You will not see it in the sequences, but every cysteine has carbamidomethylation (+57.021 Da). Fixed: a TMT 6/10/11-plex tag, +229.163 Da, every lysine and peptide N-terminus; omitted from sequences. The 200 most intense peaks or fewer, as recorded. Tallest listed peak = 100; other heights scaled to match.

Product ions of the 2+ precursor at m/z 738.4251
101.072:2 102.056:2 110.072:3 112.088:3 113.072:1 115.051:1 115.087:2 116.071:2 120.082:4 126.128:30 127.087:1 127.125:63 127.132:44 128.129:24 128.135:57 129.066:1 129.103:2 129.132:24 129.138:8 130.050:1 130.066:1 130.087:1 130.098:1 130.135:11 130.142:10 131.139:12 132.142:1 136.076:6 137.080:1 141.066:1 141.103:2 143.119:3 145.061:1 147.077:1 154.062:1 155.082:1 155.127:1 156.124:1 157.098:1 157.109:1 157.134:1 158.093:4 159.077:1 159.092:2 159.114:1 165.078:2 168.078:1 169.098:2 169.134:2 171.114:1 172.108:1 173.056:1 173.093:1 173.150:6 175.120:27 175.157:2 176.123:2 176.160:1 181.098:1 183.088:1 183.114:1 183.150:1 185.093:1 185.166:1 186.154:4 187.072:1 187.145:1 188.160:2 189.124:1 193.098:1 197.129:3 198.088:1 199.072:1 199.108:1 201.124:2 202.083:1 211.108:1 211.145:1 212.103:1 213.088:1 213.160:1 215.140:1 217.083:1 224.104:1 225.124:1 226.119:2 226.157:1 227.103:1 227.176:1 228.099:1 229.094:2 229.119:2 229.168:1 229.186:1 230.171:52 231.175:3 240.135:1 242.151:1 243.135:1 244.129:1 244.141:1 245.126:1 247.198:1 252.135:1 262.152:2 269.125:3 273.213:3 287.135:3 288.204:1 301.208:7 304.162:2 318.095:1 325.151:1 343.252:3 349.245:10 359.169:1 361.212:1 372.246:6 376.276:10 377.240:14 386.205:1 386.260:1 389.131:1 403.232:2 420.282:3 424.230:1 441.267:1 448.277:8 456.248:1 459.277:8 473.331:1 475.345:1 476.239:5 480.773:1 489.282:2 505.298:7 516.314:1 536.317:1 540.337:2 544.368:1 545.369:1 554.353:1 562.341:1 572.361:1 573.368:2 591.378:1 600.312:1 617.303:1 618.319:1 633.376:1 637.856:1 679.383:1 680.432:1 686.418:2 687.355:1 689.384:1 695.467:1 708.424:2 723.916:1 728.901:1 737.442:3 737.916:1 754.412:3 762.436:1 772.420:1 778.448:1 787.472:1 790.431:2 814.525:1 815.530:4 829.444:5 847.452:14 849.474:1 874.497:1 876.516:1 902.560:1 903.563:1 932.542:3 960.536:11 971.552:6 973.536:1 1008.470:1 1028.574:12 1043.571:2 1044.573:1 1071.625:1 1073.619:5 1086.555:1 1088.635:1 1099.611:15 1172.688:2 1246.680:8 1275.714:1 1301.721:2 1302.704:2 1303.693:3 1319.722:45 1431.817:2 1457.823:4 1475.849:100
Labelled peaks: 1475.849 is prec | 127.125 is reporter | 128.135 is reporter | 230.171 is whole tag | 127.132 is reporter | 126.128 is reporter | 175.120 is y1 | 129.132 is reporter | 128.129 is reporter | 1099.611 is y11 | 377.240 is b1 | 847.452 is b7 | 131.139 is reporter | 1028.574 is y10 | 130.135 is reporter | 960.536 is b8 | 349.245 is a1 | 130.142 is reporter | 448.277 is b2 | 129.138 is reporter | 505.298 is b3 | 971.552 is y9 | 829.444 is b7-H2O | 1073.619 is b9 | 120.082 is Imm-F | 158.093 is y1-NH3 | 231.175 is whole tag isotope | 287.135 is y2-NH3 | 932.542 is a8 | 112.088 is Imm-R-NH3 | 420.282 is a2 | 102.056 is Imm-E | 790.431 is b6 | 686.418 is y6 | 1301.721 is b11 | 304.162 is y2 | 1172.688 is b10 | 176.123 is y1 isotope | 226.119 is int AGP | 403.232 is y3 | 516.314 is y4 | 689.384 is b5 | 386.205 is y3-NH3 | 772.420 is b6-H2O | 157.109 is y1-H2O | 762.436 is a6 | 874.497 is y8 | 456.248 is int PSTGI | 787.472 is y7 | 132.142 is reporter isotope
Rank 1: FAGPSTGIIVER
Estimated probability: 0.99
Elemental formula: C64[13C]4H111N16[15N]O19
Theoretical neutral mass: 1474.8347 Da
Precursor error: +0.7 ppm
Bond coverage: 11 of 11
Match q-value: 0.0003
Measured neutral mass: 1474.836 Da

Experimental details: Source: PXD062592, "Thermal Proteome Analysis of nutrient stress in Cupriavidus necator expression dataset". The sample was obtained from Cupriavidus necator H16. Sample conditions: strain: H16; material: cells. The enzyme used for digestion was trypsin. Instrument | Q Exactive. Note that fragments of known charge are reported as if singly charged.